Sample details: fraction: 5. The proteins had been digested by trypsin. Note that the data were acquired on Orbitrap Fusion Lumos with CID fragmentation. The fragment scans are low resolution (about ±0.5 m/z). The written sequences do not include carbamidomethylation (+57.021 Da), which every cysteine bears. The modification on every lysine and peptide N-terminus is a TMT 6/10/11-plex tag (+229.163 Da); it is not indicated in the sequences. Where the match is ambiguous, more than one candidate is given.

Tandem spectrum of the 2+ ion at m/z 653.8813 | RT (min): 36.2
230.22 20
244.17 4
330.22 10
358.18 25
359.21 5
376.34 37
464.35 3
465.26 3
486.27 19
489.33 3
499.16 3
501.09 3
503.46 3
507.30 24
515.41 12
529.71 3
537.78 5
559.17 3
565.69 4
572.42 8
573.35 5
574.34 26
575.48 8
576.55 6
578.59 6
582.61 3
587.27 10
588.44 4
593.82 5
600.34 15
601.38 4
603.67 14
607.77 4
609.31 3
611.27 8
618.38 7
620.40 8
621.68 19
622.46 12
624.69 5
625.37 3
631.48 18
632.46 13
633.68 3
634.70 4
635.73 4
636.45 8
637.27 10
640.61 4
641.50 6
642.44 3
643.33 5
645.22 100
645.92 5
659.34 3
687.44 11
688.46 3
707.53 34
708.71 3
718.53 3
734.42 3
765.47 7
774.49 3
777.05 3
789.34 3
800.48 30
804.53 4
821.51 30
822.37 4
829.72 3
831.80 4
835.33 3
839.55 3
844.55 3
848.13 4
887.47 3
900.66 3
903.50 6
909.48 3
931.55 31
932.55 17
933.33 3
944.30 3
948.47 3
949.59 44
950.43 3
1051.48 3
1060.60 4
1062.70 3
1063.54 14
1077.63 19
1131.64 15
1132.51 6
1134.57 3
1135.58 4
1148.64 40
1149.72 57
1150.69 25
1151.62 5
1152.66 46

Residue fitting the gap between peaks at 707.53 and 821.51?
The gap is 113.98, which matches asparagine (N), residue mass 114.04.

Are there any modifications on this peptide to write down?
No modification to report.

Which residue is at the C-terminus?
Residue: lysine (K).

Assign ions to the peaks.
a1 at 330.22, b1 at 358.18, y1 at 376.34, b2 at 486.27, y2-H2O at 489.33, y2 at 507.30, a3 at 572.42, b3 at 600.34, b3 isotope at 601.38, y3 at 620.40, precursor-H2O 2+ at 645.22, b4 at 687.44, b4 isotope at 688.46, y4 at 707.53, y4 isotope at 708.71, b5 at 800.48, y5 at 821.51, y5 isotope at 822.37, a6 at 903.50, b6 at 931.55, y6 at 949.59, y6 isotope at 950.43

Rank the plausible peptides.
QQNSLMK, 0.99